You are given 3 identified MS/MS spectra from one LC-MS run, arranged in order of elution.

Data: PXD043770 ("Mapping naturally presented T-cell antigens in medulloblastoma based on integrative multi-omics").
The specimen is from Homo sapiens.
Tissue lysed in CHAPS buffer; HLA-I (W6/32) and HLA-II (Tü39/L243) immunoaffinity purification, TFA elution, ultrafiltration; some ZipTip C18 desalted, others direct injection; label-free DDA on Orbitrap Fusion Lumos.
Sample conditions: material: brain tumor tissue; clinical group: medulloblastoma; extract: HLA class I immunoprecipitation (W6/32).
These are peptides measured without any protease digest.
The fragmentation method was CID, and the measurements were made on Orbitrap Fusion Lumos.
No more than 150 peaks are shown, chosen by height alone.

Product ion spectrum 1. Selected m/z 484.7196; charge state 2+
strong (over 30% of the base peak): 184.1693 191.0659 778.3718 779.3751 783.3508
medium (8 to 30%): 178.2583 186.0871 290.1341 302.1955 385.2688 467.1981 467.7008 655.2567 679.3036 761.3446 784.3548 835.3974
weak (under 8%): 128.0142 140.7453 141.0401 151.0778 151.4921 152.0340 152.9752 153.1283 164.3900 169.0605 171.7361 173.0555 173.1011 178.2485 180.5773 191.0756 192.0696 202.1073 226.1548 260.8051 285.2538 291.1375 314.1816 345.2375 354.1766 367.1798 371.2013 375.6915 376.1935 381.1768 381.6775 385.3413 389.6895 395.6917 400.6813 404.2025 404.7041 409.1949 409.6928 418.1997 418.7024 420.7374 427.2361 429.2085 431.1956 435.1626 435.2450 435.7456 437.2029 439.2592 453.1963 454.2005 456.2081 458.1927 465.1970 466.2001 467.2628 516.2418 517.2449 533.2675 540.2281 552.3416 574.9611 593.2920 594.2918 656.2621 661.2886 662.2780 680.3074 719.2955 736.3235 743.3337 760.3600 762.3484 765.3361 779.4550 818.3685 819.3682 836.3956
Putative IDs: {"GQKDSYVGD": "almost certain"}
Modifications: none; Matched intensity: 66%; Bond coverage: 8 of 8; Precursor neutral mass: 967.425 Da
What each peak is:
- 169.0605: b2-NH3
- 173.0555: y2-H2O
- 186.0871: b2
- 191.0659: y2
- 192.0696: y2 isotope
- 290.1341: y3
- 291.1375: y3 isotope
- 314.1816: b3
- 381.1768: b7-NH3^2
- 381.6775: b7-NH3^2 isotope
- 389.6895: b7^2
- 409.1949: b8-H2O^2
- 409.6928: b8-H2O^2 isotope
- 418.1997: b8^2
- 418.7024: b8^2 isotope
- 429.2085: b4
- 453.1963: y4
- 454.2005: y4 isotope
- 456.2081: y8^2
- 465.1970: DSYV internal
- 466.2001: DSYV internal isotope
- 516.2418: b5
- 517.2449: b5 isotope
- 540.2281: y5
- 655.2567: y6
- 656.2621: y6 isotope
- 661.2886: b6-H2O
- 662.2780: b6-NH3
- 679.3036: b6
- 680.3074: b6 isotope
- 760.3600: b7-H2O
- 761.3446: b7-NH3
- 762.3484: b7-NH3 isotope
- 765.3361: y7-H2O
- 778.3718: b7
- 779.3751: b7 isotope
- 783.3508: y7
- 784.3548: y7 isotope
- 818.3685: b8-NH3
- 819.3682: b8-NH3 isotope
- 835.3974: b8
- 836.3956: b8 isotope

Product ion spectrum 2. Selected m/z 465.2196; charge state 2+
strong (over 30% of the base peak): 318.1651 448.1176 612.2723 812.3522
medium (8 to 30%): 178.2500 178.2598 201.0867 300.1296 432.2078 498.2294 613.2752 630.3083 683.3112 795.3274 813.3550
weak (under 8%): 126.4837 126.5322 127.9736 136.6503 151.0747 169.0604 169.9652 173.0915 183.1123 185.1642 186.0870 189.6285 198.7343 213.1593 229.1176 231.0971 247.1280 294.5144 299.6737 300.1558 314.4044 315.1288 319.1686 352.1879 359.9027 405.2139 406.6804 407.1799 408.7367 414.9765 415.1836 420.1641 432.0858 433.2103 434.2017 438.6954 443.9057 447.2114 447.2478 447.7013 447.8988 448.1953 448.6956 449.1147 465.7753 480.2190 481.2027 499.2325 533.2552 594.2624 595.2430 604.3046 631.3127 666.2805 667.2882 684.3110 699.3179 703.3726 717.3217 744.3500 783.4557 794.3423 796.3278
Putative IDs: {"GQNPTNAEV": "almost certain"}
Modifications: none; Matched intensity: 76%; Bond coverage: 7 of 8; Precursor neutral mass: 928.425 Da
What each peak is:
- 169.0604: b2-NH3
- 173.0915: AE-CO internal
- 186.0870: b2
- 201.0867: AE internal
- 229.1176: y2-H2O
- 247.1280: y2
- 300.1296: b3
- 300.1558: y3-H2O
- 315.1288: NAE internal
- 318.1651: y3
- 319.1686: y3 isotope
- 415.1836: y4-NH3
- 432.2078: y4
- 433.2103: y4 isotope
- 480.2190: b5-H2O
- 481.2027: b5-NH3
- 498.2294: b5
- 499.2325: b5 isotope
- 533.2552: y5
- 594.2624: b6-H2O
- 595.2430: b6-NH3
- 612.2723: b6
- 613.2752: b6 isotope
- 630.3083: y6
- 631.3127: y6 isotope
- 666.2805: b7-NH3
- 667.2882: b7-NH3 isotope
- 683.3112: b7
- 684.3110: b7 isotope
- 744.3500: y7
- 794.3423: b8-H2O
- 795.3274: b8-NH3
- 796.3278: b8-NH3 isotope
- 812.3522: b8
- 813.3550: b8 isotope

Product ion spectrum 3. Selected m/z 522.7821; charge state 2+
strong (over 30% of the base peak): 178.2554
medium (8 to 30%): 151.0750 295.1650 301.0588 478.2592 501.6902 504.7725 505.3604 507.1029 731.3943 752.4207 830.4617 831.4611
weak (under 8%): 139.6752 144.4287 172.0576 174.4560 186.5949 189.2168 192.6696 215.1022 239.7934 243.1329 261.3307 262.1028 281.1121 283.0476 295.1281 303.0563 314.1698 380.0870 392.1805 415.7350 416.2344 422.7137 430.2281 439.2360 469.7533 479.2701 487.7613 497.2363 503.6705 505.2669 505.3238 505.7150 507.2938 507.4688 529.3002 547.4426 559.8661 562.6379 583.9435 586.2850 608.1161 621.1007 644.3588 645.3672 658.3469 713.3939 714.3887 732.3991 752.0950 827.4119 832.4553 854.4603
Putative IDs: {"VDVSKPDLTA": "almost certain"}
Modifications: none; Matched intensity: 20%; Bond coverage: 6 of 9; Protein's organism: Homo sapiens; Precursor neutral mass: 1043.550 Da
What each peak is:
- 215.1022: b2
- 314.1698: b3
- 415.7350: y8^2
- 416.2344: y8^2 isotope
- 478.2592: b9^2
- 529.3002: b5
- 644.3588: y6
- 731.3943: y7
- 732.3991: y7 isotope
- 830.4617: y8
- 831.4611: y8 isotope
- 854.4603: b8